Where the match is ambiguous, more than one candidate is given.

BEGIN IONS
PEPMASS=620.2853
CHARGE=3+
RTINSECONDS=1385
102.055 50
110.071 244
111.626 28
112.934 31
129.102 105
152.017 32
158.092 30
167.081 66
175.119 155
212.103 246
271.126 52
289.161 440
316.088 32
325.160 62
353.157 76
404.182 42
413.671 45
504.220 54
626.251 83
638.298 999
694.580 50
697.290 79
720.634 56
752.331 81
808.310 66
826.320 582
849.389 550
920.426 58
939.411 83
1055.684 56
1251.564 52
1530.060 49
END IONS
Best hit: GSAHGTDAELAPNPHDNR
Match probability: 0.99
Next best: none found
PTMs: none | Precursor mass error: -0.7 ppm | Share of listed intensity explained: 87% | Bond coverage: 12 of 17 | Observed mass: 1857.834 Da
Fragment assignments: {"y5": 638.298, "b9": 826.320, "y7": 849.389, "y2": 289.161, "int PN": 212.103, "H immonium": 110.071, "y1": 175.119, "b7": 626.251, "b10": 939.411, "y6": 752.331, "b8": 697.290, "b4": 353.157, "b9-H2O": 808.310, "a4": 325.160, "y8": 920.426, "y4++": 271.126, "E immonium": 102.055, "b9++": 413.671, "y3": 404.182, "y1-NH3": 158.092}

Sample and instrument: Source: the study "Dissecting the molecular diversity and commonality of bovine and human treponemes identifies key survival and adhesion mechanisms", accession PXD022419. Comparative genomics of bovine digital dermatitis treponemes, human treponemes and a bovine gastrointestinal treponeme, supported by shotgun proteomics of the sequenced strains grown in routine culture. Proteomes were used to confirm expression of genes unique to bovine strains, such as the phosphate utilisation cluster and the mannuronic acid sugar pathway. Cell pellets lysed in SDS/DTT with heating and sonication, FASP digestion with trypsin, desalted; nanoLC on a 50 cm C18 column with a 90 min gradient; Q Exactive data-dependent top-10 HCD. The sample: material: cell pellet. The protein sample was treated with trypsin for digestion. The instrument in this experiment was Q Exactive.